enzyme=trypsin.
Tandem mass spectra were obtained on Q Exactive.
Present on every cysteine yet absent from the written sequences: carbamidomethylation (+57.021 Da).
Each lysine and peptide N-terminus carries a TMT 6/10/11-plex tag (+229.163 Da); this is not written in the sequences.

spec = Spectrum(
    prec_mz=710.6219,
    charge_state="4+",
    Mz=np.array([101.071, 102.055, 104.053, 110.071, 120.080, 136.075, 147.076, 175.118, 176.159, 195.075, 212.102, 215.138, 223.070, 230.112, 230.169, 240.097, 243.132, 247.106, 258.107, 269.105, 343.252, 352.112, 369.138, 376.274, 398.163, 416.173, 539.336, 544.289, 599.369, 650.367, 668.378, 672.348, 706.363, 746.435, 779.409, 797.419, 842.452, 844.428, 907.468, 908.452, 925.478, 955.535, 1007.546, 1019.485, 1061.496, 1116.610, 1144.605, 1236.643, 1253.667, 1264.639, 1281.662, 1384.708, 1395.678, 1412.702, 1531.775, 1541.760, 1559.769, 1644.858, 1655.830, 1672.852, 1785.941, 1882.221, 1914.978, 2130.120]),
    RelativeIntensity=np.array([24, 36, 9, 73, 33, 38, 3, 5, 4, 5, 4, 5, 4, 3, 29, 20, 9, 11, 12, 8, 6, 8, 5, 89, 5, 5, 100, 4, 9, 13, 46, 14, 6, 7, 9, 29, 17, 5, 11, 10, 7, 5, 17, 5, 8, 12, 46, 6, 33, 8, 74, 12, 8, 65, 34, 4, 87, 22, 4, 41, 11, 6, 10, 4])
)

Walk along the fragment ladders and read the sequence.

Precursor m/z 710.6219, charge 4+, neutral mass 2838.458 Da.

y series, read from the C-terminus, starting from water plus a proton (19.018):
y1 376.274: +357.256 = K(+229.16)
y2 539.336: +163.062 = Y
y3 668.378: +129.042 = E
y4 797.419: +129.041 = E
y5 925.478: +128.059 = Q
From the final y ion to the whole peptide (MH+): 1913.99 = residues not identified by this step

For the b series, read from the N-terminus and start from a proton (1.007):
b1 343.252: +342.245 = L/I with the terminal +229.16
b3 599.369: +256.117 = maybe Q + Q
b4 746.435: +147.066 = F
b6 1007.546: +261.111 = perhaps F + N (order unknown)
b7 1144.605: +137.059 = H
b8 1281.662: +137.057 = H
b9 1412.702: +131.040 = M
b10 1559.769: +147.067 = F
b11 1672.852: +113.083 = L/I
b12 1785.941: +113.089 = L/I
b13 1914.978: +129.037 = E

Sequence with mass gaps: L[256.117 Da]F[261.111 Da]HHMFLLEQEEYK. Read L as L or I.

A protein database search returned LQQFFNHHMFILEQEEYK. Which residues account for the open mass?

QQ weighs 256.117, for the gap of 256.117.
FN weighs 261.111, for the gap of 261.111.
Total: 2838.457 Da calculated, 2838.458 Da from the precursor.

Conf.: firm, 99%
Annotation: 101.071 is Imm-Q; 102.055 is Imm-E; 104.053 is Imm-M; 110.071 is Imm-H; 120.080 is Imm-F; 136.075 is Imm-Y; 215.138 is LE-CO internal; 230.112 is EQ-CO internal; 230.169 is tag ion; 240.097 is EQ-H2O internal; 243.132 is LE internal; 258.107 is EQ internal; 269.105 is HM internal; 343.252 is b1; 376.274 is y1; 416.173 is HMF internal; 539.336 is y2; 599.369 is b3; 650.367 is y3-H2O; 668.378 is y3; 706.363 is precursor-NH3++++; 746.435 is b4; 779.409 is y4-H2O; 797.419 is y4; 907.468 is y5-H2O; 908.452 is y5-NH3; 925.478 is y5; 1007.546 is b6; 1116.610 is a7; 1144.605 is b7; 1253.667 is a8; 1264.639 is b8-NH3; 1281.662 is b8; 1384.708 is a9; 1395.678 is b9-NH3; 1412.702 is b9; 1531.775 is a10; 1541.760 is b10-H2O; 1559.769 is b10; 1644.858 is a11; 1655.830 is b11-NH3; 1672.852 is b11; 1785.941 is b12; 1914.978 is b13